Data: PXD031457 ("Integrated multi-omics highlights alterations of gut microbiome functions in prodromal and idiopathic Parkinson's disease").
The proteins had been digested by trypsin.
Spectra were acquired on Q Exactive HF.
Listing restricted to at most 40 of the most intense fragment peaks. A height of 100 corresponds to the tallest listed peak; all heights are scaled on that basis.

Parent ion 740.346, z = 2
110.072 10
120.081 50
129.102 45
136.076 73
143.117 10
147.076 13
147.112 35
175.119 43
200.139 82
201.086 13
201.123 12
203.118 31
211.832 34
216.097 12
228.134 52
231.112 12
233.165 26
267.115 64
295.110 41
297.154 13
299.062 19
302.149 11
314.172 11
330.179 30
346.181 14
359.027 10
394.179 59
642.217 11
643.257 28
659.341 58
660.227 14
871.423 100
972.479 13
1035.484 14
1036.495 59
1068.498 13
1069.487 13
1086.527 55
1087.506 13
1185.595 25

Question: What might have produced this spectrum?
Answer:
1. M[+15.9949]FVNTPDAIEGNR (almost certain)

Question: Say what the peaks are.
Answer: 120.081 [imm F] | 175.119 [y1] | 216.097 [NT internal] | 231.112 [b2-CH4SO] | 267.115 [a2] | 295.110 [b2] | 314.172 [AIE internal] | 330.179 [y6++] | 346.181 [y3] | 394.179 [b3] | 659.341 [y6] | 871.423 [y8] | 972.479 [y9] | 1068.498 [y10-H2O] | 1069.487 [y10-NH3] | 1086.527 [y10] | 1185.595 [y11]

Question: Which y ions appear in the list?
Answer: y1, y3, y6, y8, y9, y10 and y11.